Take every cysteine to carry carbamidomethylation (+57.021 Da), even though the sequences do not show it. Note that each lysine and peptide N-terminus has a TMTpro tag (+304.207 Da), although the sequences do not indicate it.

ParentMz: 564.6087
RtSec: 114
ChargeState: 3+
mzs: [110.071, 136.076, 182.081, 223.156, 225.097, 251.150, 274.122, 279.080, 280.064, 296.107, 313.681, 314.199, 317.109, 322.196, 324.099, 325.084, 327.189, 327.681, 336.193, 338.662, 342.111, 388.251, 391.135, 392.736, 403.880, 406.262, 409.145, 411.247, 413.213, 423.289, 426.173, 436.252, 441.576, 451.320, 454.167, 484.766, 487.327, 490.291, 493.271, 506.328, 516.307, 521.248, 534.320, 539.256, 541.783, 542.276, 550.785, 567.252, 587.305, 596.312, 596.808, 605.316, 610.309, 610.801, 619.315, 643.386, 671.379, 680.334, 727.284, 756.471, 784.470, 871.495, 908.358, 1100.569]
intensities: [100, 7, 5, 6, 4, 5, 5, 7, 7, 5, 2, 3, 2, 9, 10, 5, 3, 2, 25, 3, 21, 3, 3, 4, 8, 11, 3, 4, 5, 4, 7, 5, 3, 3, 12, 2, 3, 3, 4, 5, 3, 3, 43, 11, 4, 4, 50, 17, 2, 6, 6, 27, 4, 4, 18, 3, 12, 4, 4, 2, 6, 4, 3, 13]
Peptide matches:
1) TQHLSNDHICY	confident
Modified residues: only the fixed ones
Elemental formula: C66[13C]7H111N19[15N]2O23S
Monoisotopic mass: 1690.8058 Da
Precursor mass error: -0.9 ppm
Share of listed intensity explained: 70%
Bonds covered: 10 of 10
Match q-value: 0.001
Organism: Homo sapiens
Residues the ladder does not order: none
Ion assignments:
H immonium	110.07
Y immonium	136.08
y1	182.08
int HL-CO	223.16
int HL	251.15
int IC	274.12
int SND	317.11
y2-H2O	324.10
b3-H2O(2+)	327.19
b3-NH3(2+)	327.68
b3(2+)	336.19
y2	342.11
b4(2+)	392.74
b1	406.26
b5(2+)	436.25
int SNDH	454.17
b6(2+)	493.27
a2	506.33
b2-H2O	516.31
b2	534.32
b7-H2O(2+)	541.78
b7-NH3(2+)	542.28
b7(2+)	550.79
b8-H2O(2+)	610.31
b8-NH3(2+)	610.80
b8(2+)	619.32
a3	643.39
b3	671.38
a4	756.47
b4	784.47
b5	871.50
y7	908.36
b7	1100.57

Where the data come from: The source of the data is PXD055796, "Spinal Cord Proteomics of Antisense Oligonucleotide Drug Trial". Sample source (organism): Homo sapiens. Proteins were proteolysed with trypsin. The measurements used Orbitrap Astral as the mass spectrometer and HCD for fragmentation.